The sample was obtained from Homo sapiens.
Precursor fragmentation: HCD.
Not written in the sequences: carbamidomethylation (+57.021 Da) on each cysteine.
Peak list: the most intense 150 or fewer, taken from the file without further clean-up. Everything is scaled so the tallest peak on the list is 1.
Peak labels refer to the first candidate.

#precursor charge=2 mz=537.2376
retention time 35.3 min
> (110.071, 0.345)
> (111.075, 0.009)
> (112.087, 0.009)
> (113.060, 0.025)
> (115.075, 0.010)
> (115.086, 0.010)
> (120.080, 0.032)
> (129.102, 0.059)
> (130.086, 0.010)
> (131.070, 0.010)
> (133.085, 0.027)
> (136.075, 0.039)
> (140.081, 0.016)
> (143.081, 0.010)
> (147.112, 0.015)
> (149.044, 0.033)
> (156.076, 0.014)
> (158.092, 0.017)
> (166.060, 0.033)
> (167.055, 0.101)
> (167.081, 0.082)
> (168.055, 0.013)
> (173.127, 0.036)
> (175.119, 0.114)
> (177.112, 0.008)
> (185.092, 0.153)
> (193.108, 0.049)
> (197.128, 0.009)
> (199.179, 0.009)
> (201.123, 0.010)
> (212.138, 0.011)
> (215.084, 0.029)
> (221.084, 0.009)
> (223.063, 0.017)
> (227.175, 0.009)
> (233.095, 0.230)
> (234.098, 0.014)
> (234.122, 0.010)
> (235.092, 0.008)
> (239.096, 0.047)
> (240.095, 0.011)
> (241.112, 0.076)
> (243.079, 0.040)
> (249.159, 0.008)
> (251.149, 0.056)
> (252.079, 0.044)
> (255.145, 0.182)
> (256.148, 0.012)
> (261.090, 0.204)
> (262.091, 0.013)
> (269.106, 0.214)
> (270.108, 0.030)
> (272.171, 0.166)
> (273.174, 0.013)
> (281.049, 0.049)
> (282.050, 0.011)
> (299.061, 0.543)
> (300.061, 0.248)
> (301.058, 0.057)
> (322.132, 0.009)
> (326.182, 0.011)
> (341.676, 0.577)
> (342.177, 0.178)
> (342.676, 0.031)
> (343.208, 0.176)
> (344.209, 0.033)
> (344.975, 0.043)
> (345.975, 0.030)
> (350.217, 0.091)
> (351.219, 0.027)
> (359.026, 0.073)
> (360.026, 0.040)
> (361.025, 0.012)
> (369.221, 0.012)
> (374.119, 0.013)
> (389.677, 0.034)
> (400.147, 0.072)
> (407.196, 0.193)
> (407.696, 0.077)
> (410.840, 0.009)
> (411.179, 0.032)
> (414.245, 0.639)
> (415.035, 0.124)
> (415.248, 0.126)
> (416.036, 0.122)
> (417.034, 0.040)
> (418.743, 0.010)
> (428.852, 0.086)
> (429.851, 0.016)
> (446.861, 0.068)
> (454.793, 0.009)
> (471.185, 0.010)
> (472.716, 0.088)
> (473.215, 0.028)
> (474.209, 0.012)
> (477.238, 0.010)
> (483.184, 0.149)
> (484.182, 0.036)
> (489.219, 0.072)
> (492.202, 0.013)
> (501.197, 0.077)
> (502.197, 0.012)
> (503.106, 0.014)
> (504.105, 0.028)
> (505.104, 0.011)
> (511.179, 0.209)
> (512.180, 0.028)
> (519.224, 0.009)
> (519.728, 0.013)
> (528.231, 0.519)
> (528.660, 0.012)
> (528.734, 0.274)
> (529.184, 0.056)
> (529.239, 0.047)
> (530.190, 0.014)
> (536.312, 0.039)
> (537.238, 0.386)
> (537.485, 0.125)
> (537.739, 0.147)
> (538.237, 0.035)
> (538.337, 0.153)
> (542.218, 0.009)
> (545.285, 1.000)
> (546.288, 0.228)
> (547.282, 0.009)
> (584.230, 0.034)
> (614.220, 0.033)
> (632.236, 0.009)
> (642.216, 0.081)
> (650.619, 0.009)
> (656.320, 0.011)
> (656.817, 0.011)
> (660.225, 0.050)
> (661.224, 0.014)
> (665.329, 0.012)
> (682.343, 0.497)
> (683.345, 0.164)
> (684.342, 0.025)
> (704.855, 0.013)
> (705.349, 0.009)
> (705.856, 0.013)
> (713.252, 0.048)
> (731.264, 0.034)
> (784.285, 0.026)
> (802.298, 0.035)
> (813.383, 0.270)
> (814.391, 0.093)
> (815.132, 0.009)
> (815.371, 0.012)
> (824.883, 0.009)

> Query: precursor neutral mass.
1072.461 Da, which is the difference m/z − 1.00728 multiplied by 2.

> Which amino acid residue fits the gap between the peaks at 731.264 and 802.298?
The distance between the peaks is 71.034, which fits the residue mass of alanine (A), 71.037.

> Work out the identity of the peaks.
y1+: 175.119
y2+: 272.171
y3+: 343.208
y4+: 414.245
y5+: 545.285
y6+: 682.343
y6++: 341.676
y7+: 813.383
y7++: 407.196
y8++: 472.716
b2+: 261.090
b4+: 529.184
b5+: 660.225
b6+: 731.264
b7+: 802.298
y1-NH3+: 158.092
y2-NH3+: 255.145
y3-NH3+: 326.182
b2-H2O+: 243.079
b3-H2O+: 374.119
b4-H2O+: 511.179
b5-H2O+: 642.216
b6-H2O+: 713.252
b7-H2O+: 784.285
a2+: 233.095
a4+: 501.197
a5+: 632.236
p-H2O++: 528.231
p++: 537.238
internal-AA-CO: 115.086
internal-AA: 143.081
internal-MH-CO: 241.112
internal-MH: 269.106
internal-MMH: 400.147
internal-HMAA: 411.179
internal-MHMA: 471.185
immonium H: 110.071
immonium R-NH3: 112.087
immonium H 13C: 111.075
a2+ 13C: 234.098
y2-NH3+ 13C: 256.148
b2+ 13C: 262.091
internal-MH 13C: 270.108
y2+ 13C: 273.174
y6++ 13C: 342.177
y6++ 13C2: 342.676
y3+ 13C: 344.209
y7++ 13C: 407.696
y4+ 13C: 415.248
y8++ 13C: 473.215
a4+ 13C: 502.197
b4-H2O+ 13C: 512.180
p-H2O++ 13C: 528.734
p-H2O++ 13C2: 529.239
b4+ 13C: 530.190
p++ 13C: 537.739
p++ 13C2: 538.237
y5+ 13C: 546.288
b5+ 13C: 661.224
y6+ 13C: 683.345
y6+ 13C2: 684.342
y7+ 13C: 814.391

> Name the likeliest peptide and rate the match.
EMMHMAAPR (prob. 99%)

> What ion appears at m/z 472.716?
You are looking at y8++ at m/z 472.716, which corresponds to the last 8 residues (MMHMAAPR), charge 2+.